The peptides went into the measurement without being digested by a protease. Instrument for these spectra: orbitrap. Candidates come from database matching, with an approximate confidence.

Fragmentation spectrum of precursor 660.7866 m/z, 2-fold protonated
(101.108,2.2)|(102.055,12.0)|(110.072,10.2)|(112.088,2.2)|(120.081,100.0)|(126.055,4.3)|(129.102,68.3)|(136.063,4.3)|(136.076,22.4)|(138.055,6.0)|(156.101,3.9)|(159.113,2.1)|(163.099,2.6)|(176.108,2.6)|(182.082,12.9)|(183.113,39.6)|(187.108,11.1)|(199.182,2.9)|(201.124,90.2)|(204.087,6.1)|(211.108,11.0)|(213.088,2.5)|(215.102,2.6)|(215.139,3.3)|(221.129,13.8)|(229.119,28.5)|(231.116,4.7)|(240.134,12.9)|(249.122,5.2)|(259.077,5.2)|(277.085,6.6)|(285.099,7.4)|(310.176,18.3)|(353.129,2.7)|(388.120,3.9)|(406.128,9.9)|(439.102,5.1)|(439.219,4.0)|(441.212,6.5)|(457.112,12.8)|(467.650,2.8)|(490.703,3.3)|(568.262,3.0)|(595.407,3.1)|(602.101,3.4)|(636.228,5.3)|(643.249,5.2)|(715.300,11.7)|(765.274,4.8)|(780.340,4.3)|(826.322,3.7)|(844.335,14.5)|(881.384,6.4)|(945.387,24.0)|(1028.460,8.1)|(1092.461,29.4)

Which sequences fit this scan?
EVFTEM[Oxidation]EEKY
Estimated confidence: 99%

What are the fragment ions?
K immonium 101.108
a_1 102.055
F immonium 120.081
Y immonium 136.076
y_1 182.082
a_2 201.124
b_2-H2O 211.108
internal FT-CO 221.129
b_2 229.119
internal FT 249.122
internal EM[Oxidation]-H2O 259.077
internal EM[Oxidation] 277.085
y_2 310.176
internal EM[Oxidation]E-H2O 388.120
internal EM[Oxidation]E 406.128
y_3 439.219
y_4 568.262
y_5 715.300
y_6-CH4SO 780.340
y_6-H2O 826.322
y_6 844.335
y_7-CH4SO 881.384
y_7 945.387
y_8-CH4SO 1028.460
y_8 1092.461

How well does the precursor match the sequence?
The m/z calculates to 660.7868, so the error is -0.4 ppm.

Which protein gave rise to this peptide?
Splicing factor U2AF 35 kDa subunit (U2AF1, Q01081), residues 84 to 93.